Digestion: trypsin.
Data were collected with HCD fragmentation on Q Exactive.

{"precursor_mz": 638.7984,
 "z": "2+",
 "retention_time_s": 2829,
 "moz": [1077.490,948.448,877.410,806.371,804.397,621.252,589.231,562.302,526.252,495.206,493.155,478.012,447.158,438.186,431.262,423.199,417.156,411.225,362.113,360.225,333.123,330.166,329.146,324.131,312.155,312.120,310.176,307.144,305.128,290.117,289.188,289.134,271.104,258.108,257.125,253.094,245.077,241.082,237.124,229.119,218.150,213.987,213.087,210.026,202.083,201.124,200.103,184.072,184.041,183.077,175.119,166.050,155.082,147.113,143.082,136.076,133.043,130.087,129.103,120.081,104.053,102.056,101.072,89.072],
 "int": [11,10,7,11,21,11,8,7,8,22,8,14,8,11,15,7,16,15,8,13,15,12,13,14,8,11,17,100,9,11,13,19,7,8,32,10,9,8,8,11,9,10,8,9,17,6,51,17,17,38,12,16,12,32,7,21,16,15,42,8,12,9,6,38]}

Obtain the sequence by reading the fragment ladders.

The precursor m/z of 638.7984 at charge 2+ translates to a neutral mass of 1275.582 Da.

y fragments, read from the C-terminus, starting with one water and one proton (19.018):
y1 147.113: +128.095 = K
y2 218.150: +71.037 = A
y3 289.188: +71.038 = A
y4 360.225: +71.037 = A
y5 431.262: +71.037 = A
y6 562.302: +131.040 = M
y8 806.371: +244.069 = a gap consistent with D + E, or M(+15.99) + P
y9 877.410: +71.039 = A
y10 948.448: +71.038 = A
y11 1077.490: +129.042 = E
Taking the last y ion from MH+ leaves 199.10 = a gap consistent with A + Q

b series, N-terminal residue first, counted from a proton (1.007):
b2 200.103: +199.096 = a gap consistent with A + Q
b3 329.146: +129.043 = E

These steps get as far as {199.096}EAA{244.069}MAAAAK, leaving the gaps open.

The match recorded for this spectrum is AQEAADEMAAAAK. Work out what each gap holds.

199.096 Da is AQ, whose residues add up to 199.096.
244.069 Da is DE, whose residues add up to 244.070.
Calculated mass 1275.577 Da; observed 1275.582 Da.

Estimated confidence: 99%
Identified fragments: {"Q immonium": 101.072, "E immonium": 102.056, "M immonium": 104.053, "y1-H2O": 129.103, "y1-NH3": 130.087, "y1": 147.113, "b2-NH3": 183.077, "b2": 200.103, "y2-NH3": 201.124, "y2": 218.150, "AAD internal": 258.108, "y3": 289.188, "b3-NH3": 312.120, "b3": 329.146, "y4": 360.225, "y5": 431.262, "ADEM internal": 447.158, "y6": 562.302, "y8": 806.371, "y9": 877.410, "y10": 948.448, "y11": 1077.490}